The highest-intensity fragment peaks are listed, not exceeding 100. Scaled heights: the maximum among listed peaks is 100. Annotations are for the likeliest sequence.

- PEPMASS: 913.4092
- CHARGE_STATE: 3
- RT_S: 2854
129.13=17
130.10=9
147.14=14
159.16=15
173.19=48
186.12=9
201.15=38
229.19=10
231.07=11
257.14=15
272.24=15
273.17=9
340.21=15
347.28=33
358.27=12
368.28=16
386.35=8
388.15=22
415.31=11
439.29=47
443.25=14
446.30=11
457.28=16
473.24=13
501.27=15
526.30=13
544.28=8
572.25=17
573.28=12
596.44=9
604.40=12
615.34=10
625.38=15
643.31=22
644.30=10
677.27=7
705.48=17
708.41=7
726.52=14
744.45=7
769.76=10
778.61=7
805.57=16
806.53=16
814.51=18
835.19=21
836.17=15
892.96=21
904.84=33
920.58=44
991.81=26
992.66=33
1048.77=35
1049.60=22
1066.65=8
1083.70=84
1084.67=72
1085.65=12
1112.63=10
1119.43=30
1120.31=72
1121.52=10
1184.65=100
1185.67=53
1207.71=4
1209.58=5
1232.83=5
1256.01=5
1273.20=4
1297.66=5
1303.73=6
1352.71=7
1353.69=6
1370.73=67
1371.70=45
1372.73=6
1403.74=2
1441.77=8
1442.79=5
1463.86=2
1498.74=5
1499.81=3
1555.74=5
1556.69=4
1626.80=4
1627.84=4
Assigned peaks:
* 272.24 = y2
* 1207.71 = y12
* 604.40 = y12++
* 1498.74 = y15
* 1555.74 = y16
* 892.96 = y18++
* 991.81 = y20++
* 1048.77 = y21++
* 1119.43 = y23++
* 388.15 = b3
* 501.27 = b4
* 572.25 = b5
* 643.31 = b6
* 1083.70 = b22++
* 625.38 = b6-H2O
* 473.24 = a4
* 544.28 = a5
* 615.34 = a6
* 644.30 = b6 M+1
* 1499.81 = y15 M+1
* 1556.69 = y16 M+1
ID: (ac)-DDDIAALVVDNGSGM(ox)CKAGFAGDDAPR (confident, 98%)
Theoretical neutral mass: 2737.1960 Da; Error: +3.6 ppm; Explained intensity: 24%; Cleavages seen: 11 of 26; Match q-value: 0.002; Taxon: Mus musculus

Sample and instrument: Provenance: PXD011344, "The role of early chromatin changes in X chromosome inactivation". The sample was sourced from Mus musculus. Sample details: strain: TX1072 female embryonic stem cell line or derived clone; material: embryonic stem cell nuclear extract; extract: anti-FLAG immunoprecipitation, on-bead digest. Digestion protease: trypsin. Spectra were acquired by HCD fragmentation; the instrument was Orbitrap Fusion. Fragment masses are of low resolution, good to about 0.5 m/z.